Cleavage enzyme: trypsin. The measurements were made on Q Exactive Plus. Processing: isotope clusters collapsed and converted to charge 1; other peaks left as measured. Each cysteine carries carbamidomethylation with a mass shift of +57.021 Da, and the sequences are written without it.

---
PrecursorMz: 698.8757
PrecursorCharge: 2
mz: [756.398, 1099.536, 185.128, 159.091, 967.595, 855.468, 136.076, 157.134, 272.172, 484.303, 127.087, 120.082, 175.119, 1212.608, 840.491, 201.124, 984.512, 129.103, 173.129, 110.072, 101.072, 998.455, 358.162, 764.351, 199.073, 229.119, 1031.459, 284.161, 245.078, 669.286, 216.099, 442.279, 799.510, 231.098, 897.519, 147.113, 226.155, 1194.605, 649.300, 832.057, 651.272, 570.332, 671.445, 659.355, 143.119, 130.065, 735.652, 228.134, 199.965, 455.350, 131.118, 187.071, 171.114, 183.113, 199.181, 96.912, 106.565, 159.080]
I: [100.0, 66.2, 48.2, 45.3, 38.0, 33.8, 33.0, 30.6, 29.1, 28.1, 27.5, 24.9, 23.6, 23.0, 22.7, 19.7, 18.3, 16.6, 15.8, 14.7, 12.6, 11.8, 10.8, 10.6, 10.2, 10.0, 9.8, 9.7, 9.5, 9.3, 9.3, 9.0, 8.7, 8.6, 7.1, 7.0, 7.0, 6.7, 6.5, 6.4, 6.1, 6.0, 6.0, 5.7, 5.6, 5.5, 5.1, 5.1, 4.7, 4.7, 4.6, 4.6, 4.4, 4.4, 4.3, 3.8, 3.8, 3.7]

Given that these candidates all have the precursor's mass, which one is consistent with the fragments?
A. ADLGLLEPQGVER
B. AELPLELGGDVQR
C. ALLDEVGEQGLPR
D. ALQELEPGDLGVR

Answer: C (ALLDEVGEQGLPR).

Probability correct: 0.99
Fragment annotation: imm. Q (101.072), internal GL-CO (143.119), a2 (157.134), internal GL (171.114), y1 (175.119), b2 (185.128), internal GE (187.071), internal LD-CO (201.124), internal LD (229.119), internal DE (245.078), y2 (272.172), internal LDE (358.162), y4 (442.279), y5 (570.332), y7 (756.398), y8 (855.468), y9 (984.512), y10 (1099.536), y11-H2O (1194.605), y11 (1212.608)